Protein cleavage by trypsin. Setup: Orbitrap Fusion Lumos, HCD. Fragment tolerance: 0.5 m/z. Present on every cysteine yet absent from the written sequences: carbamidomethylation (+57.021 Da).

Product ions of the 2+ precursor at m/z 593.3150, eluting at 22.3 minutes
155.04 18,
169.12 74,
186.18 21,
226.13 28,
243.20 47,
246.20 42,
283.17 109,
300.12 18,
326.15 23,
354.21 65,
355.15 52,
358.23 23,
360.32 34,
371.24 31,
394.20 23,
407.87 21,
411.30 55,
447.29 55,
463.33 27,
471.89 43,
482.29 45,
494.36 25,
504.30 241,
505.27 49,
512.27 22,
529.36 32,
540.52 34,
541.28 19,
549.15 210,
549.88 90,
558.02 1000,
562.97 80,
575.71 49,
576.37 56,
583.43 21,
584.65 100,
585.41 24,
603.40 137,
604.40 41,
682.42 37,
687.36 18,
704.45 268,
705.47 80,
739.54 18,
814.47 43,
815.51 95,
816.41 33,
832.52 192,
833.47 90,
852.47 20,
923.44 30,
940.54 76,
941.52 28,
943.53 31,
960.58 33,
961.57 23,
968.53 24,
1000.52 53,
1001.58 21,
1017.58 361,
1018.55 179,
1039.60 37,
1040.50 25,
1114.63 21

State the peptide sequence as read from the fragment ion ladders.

The neutral mass calculated from the precursor m/z 593.3150 and charge 2+ is 1184.615 Da.

From the C-terminus, the y series, with water plus one proton (19.018) as its origin:
y2 246.20: +227.18 = possibly A + R, or K/Q + V, or L/I + N (order not shown)
y3 360.32: +114.12 = N
y4 447.29: +86.97 = S
y5 504.30: +57.01 = G
y6 603.40: +99.10 = V
y7 704.45: +101.05 = T
y8 832.52: +128.07 = K/Q
y9 960.58: +128.06 = K/Q
y10 1017.58: +57.00 = G
y11 1114.63: +97.05 = P
Last y ion to MH+: 70.99 = A

b ladder as read from the N-terminus, with a proton (1.007) as the base:
b2 169.12: +168.11 = possibly A + P (order not shown)
b3 226.13: +57.01 = G
b4 354.21: +128.08 = K/Q
b5 482.29: +128.08 = K/Q
b6 583.43: +101.14 = T
b7 682.42: +98.99 = V
b8 739.54: +57.12 = G
b10 940.54: +201.00 = possibly N + S (order not shown)
b11 1039.60: +99.06 = V
Last b ion to whole peptide (MH+, less water): 128.01 = K/Q

Answer: the peptide is APGQQTVGSNVK, with calculated mass 1184.615 Da. Telling K from Q takes more than these masses.

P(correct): 99%
Peak annotations: 246.20 y2; 360.32 y3; 447.29 y4; 504.30 y5; 603.40 y6; 704.45 y7; 832.52 y8; 960.58 y9; 1017.58 y10; 1114.63 y11; 558.02 y11²⁺; 169.12 b2; 226.13 b3; 354.21 b4; 482.29 b5; 583.43 b6; 682.42 b7; 739.54 b8; 940.54 b10; 1039.60 b11; 687.36 y7-NH3; 814.47 y8-H2O; 815.51 y8-NH3; 943.53 y9-NH3; 1000.52 y10-NH3; 923.44 b10-NH3; 326.15 a4; 584.65 parent-H2O²⁺; 505.27 y5+i; 604.40 y6+i; 705.47 y7+i; 816.41 y8-NH3+i; 833.47 y8+i; 941.52 b10+i; 961.57 y9+i; 1001.58 y10-NH3+i; 1018.55 y10+i; 1040.50 b11+i